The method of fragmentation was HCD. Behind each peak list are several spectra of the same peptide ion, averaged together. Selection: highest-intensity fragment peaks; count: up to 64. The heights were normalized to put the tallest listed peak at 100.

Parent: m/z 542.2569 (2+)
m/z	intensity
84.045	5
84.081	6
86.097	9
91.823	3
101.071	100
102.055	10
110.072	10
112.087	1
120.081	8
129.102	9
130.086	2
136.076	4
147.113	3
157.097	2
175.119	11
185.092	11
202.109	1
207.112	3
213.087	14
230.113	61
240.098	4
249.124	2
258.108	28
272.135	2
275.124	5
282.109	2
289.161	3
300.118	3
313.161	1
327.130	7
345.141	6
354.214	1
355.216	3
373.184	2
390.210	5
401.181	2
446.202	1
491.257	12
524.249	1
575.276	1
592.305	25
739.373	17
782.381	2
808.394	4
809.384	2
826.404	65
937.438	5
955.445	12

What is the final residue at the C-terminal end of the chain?
R, that is, arginine.

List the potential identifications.
* [Carbamidomethyl]-AESFTTTNR (near certain)

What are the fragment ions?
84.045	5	E-18 immonium
84.081	6	?
86.097	9	?
91.823	3	?
101.071	100	a1
102.055	10	E immonium
110.072	10	?
112.087	1	R-17 immonium
120.081	8	F immonium
129.102	9	?
130.086	2	?
136.076	4	?
147.113	3	?
157.097	2	?
175.119	11	y1
185.092	11	?
202.109	1	?
207.112	3	?
213.087	14	?
230.113	61	a2
240.098	4	b2-18
249.124	2	int FT
258.108	28	b2
272.135	2	y2-17
275.124	5	?
282.109	2	?
289.161	3	y2
300.118	3	?
313.161	1	?
327.130	7	b3-18
345.141	6	b3
354.214	1	?
355.216	3	?
373.184	2	y3-17
390.210	5	y3
401.181	2	?
446.202	1	?
491.257	12	y4
524.249	1	?
575.276	1	y5-17
592.305	25	y5
739.373	17	y6
782.381	2	?
808.394	4	y7-18
809.384	2	y7-17
826.404	65	y7
937.438	5	y8-18
955.445	12	y8

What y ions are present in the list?
y1, y2, y3, y4, y5, y6, y7 and y8.

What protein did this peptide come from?
Macrodomain Ori protein (maoP, P0ADN2), residues 2 to 10.